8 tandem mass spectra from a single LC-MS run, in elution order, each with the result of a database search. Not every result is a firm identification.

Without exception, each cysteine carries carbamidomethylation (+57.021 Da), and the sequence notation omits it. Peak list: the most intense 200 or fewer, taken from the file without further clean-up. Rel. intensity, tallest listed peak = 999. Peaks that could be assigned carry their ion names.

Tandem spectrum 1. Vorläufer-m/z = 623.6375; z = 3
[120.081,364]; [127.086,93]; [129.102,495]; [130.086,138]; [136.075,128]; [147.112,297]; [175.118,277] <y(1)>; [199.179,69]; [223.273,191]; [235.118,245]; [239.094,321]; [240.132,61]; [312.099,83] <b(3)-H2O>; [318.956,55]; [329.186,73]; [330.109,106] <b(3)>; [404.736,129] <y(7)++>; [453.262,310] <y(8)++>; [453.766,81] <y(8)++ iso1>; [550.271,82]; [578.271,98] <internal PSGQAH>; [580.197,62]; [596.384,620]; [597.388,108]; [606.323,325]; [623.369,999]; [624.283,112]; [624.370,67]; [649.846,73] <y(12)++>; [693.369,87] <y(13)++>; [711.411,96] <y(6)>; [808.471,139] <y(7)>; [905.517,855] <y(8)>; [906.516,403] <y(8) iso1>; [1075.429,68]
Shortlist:
#1 (pyro)-QSMGPSGQAHPPPQTLPR | 90%
Bond coverage: 7 of 17

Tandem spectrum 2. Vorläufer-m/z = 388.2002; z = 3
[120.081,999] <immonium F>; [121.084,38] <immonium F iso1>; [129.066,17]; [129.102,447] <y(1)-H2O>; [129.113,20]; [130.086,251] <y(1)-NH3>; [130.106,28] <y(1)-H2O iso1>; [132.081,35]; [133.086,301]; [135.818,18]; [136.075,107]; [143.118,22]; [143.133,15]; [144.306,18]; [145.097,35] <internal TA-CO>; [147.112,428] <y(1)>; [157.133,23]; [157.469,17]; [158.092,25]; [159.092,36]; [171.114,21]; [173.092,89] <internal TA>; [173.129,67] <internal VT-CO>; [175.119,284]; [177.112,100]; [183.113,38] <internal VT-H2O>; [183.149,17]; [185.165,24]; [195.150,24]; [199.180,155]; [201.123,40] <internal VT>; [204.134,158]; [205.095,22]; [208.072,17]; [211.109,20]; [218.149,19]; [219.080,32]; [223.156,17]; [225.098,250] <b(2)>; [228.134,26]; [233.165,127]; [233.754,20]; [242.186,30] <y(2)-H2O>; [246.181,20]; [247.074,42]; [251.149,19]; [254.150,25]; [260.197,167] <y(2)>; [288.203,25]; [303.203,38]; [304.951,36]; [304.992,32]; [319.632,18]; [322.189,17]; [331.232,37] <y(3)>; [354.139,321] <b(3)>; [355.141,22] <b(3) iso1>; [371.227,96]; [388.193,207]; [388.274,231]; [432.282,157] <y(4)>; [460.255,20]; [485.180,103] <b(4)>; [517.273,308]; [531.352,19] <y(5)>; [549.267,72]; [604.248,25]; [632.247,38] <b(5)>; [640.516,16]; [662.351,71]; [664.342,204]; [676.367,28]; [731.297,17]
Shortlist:
#1 SHEMFVTAIK | 99%
Bond coverage: 8 of 9
Species: Mus musculus

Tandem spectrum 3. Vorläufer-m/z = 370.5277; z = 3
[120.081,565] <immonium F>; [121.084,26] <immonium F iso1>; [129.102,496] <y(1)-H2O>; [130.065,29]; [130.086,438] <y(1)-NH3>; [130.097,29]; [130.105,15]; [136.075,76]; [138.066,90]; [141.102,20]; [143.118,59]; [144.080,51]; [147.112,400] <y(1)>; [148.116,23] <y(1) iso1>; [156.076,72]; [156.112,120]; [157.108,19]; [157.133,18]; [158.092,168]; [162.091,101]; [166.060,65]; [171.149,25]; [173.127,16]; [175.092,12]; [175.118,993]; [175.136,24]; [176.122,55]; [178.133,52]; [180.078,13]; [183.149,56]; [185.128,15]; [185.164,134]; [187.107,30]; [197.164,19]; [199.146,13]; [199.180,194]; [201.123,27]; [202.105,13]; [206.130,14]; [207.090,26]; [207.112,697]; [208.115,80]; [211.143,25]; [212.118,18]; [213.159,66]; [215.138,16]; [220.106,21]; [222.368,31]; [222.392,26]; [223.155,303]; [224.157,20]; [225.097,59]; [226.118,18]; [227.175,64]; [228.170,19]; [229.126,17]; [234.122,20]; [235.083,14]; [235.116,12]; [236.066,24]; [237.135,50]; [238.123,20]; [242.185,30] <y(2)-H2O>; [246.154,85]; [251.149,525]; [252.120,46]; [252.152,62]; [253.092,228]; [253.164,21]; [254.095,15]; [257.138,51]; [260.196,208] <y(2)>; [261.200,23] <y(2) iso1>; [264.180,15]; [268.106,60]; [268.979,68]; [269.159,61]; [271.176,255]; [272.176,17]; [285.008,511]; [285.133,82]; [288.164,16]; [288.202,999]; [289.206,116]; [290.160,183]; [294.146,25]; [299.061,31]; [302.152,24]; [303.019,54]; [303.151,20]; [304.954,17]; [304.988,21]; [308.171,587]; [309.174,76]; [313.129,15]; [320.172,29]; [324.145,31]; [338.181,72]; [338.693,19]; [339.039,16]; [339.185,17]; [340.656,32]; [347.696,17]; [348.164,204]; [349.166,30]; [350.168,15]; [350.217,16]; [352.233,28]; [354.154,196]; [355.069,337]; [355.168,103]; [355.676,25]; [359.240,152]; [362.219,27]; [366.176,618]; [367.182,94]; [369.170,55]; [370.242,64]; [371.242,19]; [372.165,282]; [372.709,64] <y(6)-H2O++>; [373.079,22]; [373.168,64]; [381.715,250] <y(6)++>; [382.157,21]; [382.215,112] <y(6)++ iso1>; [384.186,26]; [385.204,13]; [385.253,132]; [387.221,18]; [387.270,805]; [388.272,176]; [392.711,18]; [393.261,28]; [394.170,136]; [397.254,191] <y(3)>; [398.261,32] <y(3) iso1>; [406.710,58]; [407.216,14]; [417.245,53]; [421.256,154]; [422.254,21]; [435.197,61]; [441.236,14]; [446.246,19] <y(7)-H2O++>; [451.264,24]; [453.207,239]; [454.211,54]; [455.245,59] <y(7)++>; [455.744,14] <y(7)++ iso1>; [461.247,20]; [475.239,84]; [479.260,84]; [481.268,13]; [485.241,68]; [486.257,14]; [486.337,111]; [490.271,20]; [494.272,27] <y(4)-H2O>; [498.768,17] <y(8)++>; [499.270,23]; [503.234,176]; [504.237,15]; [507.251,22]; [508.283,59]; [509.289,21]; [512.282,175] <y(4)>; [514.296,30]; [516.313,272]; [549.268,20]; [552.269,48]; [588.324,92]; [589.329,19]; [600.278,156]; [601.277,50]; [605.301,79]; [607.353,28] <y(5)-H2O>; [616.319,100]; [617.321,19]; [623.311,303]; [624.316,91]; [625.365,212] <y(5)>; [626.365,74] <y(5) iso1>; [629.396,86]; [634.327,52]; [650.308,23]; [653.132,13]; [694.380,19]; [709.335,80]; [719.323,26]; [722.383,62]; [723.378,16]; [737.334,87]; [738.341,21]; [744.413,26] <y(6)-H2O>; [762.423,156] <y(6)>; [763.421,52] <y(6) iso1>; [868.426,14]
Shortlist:
#1 (ac)-ASFHLDHLK | 99%
Bond coverage: 8 of 8
Likely interfering peptide: AVHLSDVVLR [z=3] - 175.118 -> y(1), 288.202 -> y(2), 308.171 -> b(3), 387.270 -> y(3), 421.256 -> b(4), 486.337 -> y(4), 508.283 -> b(5), 623.311 -> b(6), 722.383 -> b(7)

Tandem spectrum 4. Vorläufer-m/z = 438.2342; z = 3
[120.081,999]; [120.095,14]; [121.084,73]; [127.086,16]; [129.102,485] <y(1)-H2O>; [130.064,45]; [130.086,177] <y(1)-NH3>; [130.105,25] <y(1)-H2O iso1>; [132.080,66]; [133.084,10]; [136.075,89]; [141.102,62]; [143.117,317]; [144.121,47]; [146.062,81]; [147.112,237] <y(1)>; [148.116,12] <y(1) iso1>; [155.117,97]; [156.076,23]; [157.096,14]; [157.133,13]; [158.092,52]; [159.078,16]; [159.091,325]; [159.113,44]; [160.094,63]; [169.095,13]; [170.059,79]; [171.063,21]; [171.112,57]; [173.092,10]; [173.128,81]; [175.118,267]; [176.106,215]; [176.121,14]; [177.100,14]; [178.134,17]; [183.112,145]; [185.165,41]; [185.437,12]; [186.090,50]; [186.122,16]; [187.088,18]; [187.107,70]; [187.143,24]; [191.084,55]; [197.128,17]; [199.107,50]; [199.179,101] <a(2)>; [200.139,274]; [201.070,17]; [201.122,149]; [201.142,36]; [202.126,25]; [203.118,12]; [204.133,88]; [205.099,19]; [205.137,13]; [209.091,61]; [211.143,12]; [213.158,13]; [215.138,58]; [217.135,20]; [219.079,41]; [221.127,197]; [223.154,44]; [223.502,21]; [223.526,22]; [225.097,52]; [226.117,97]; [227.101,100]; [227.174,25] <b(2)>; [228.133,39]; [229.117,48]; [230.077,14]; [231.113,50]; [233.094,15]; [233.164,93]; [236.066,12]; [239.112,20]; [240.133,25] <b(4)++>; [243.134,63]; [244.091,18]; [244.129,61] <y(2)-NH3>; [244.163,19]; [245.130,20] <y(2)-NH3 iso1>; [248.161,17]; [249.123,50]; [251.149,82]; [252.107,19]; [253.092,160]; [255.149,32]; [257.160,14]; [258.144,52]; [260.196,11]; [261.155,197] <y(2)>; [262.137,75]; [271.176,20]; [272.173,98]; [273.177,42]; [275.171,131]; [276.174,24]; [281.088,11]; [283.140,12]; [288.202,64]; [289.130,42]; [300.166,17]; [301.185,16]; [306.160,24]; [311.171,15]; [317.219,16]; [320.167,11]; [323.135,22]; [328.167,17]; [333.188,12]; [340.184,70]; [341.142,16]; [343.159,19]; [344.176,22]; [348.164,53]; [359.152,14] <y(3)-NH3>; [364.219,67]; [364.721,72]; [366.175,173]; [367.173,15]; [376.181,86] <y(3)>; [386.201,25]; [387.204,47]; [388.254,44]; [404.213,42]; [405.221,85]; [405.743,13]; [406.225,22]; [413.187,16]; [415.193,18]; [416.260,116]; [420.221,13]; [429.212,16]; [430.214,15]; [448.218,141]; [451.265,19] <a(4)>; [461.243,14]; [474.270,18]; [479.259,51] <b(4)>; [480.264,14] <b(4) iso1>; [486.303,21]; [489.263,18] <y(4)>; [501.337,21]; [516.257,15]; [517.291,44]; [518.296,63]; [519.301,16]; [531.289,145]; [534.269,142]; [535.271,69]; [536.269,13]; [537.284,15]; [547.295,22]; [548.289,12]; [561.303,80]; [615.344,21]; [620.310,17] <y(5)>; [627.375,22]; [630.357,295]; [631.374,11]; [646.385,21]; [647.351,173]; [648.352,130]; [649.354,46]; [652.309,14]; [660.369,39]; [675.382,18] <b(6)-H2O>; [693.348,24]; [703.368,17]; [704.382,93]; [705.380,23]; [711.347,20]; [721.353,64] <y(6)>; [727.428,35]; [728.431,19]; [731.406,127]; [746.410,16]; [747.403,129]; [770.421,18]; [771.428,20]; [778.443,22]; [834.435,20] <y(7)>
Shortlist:
#1 ILDHLTMIDNK | 90%
Bond coverage: 8 of 10
Species: Mus musculus

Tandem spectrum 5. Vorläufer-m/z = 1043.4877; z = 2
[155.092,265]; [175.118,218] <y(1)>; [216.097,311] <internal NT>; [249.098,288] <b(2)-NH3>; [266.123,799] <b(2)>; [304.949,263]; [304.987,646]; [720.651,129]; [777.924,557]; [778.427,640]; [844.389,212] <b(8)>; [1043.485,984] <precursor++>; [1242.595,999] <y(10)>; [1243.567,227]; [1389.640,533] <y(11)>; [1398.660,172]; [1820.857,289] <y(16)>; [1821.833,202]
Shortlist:
#1 HQASSSVFPWQQENTPSR | 60%

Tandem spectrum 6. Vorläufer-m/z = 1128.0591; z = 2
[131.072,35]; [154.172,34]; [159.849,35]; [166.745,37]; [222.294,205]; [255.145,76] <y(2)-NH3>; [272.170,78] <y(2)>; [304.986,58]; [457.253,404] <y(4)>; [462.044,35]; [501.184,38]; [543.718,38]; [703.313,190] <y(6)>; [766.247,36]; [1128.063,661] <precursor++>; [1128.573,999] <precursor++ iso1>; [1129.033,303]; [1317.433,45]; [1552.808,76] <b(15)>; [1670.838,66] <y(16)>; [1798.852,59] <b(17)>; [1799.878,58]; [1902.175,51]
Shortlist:
#1 AQTQRPNLIGLTSGDMDANPR | 60%

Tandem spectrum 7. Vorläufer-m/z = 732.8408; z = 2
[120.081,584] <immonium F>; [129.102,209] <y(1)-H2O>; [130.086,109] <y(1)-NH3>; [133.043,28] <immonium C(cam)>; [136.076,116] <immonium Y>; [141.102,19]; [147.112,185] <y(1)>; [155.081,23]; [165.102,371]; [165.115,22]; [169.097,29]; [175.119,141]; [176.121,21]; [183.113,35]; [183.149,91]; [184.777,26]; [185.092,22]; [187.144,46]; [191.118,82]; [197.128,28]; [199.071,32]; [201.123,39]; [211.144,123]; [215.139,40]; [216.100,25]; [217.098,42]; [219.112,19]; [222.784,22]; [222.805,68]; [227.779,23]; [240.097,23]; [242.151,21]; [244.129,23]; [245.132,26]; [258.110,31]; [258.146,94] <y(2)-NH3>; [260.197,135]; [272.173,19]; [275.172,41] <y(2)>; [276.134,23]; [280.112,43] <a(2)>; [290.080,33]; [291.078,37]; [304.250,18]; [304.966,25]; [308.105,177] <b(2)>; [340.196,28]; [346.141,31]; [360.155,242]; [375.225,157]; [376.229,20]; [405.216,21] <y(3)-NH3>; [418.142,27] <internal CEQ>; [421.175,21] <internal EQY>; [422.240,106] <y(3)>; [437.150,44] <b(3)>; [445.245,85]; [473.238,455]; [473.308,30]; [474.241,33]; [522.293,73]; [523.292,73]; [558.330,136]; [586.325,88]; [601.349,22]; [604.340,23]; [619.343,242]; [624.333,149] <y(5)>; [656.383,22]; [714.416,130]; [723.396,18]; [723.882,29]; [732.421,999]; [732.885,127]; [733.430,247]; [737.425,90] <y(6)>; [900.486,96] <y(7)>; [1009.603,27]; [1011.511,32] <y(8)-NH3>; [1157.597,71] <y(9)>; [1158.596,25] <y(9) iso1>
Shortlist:
#1 FCEQYITTFQK | 99%
Bond coverage: 8 of 10

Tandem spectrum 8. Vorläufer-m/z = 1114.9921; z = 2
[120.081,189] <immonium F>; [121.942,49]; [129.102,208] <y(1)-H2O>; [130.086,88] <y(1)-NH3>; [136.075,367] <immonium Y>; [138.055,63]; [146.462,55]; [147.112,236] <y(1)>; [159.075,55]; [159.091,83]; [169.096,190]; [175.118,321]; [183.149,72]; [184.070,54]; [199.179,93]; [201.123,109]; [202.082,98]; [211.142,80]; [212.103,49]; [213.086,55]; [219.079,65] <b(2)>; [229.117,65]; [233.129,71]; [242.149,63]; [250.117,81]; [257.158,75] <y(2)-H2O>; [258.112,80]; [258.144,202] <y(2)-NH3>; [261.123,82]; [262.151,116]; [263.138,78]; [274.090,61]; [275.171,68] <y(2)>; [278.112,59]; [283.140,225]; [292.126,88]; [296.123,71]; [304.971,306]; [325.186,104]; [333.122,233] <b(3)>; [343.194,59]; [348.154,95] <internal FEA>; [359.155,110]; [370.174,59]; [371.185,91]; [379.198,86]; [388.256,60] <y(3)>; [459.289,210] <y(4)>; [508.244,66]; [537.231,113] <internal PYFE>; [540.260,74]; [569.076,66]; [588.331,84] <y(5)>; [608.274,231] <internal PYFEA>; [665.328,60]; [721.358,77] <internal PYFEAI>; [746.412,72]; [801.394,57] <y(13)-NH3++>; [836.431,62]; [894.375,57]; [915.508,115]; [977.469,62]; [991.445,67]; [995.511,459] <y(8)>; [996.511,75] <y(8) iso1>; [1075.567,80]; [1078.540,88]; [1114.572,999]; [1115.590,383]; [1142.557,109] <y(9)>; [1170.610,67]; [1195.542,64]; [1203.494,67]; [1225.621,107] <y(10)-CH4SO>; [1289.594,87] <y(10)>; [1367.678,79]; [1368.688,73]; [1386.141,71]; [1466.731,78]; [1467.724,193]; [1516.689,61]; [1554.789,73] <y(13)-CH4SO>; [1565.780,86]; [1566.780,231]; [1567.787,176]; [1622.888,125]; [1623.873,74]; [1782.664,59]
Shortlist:
#1 MSNYDTDLFM(ox)PYFEAIQK | 99%
Bond coverage: 10 of 17
Species: Mus musculus

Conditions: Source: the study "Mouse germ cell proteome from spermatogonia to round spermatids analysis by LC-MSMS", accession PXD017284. Organism of origin: Mus musculus. Sample conditions: material: male germ cells; fraction: fraction 3. Peptides were generated by digestion with trypsin. Setup: Q Exactive HF, HCD.